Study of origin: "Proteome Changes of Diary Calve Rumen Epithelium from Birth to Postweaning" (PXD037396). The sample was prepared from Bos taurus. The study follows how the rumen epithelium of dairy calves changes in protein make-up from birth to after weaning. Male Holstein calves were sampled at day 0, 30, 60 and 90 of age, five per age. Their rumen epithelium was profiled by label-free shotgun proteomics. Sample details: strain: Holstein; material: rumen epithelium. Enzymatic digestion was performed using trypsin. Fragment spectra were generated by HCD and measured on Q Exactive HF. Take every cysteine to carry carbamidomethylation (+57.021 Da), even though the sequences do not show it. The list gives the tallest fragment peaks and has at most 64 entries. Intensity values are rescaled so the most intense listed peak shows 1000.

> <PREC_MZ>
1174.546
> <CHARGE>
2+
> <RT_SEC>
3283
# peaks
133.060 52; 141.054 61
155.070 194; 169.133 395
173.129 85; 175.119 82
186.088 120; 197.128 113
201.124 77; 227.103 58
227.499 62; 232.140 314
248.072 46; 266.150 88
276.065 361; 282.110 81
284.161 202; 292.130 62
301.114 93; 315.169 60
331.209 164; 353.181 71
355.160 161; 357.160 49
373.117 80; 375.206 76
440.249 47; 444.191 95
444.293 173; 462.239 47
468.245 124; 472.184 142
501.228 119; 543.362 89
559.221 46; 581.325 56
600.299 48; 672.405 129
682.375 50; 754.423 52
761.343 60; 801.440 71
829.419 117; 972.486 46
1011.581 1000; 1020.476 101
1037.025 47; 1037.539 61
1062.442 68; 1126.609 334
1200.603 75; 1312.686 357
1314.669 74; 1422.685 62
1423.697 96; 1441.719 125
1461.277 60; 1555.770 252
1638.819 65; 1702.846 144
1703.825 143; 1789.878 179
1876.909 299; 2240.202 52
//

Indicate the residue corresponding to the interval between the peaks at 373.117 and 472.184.
The separation is 99.067, consistent with valine (V) at residue mass 99.068.

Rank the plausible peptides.
  DCPVSSFNEWDPLEEVIVGR | secure

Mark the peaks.
mz,ion
169.133,internal-PV-28
175.119,y1
197.128,internal-PV
232.140,y2
248.072,a2
266.150,internal-PVS-18
276.065,b2
284.161,internal-PVS
331.209,y3
357.160,internal-CPV
373.117,b3
444.191,a4
444.293,y4
472.184,b4
543.362,y5
559.221,b5
672.405,y6
801.440,y7
1011.581,y9
1037.025,y18^2
1126.609,y10
1312.686,y11
1555.770,y13
1702.846,y14
1789.878,y15
1876.909,y16

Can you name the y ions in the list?
y1, y2, y3, y4, y5, y6, y7, y9, y10, y11, y13, y14, y15, y16 and y18.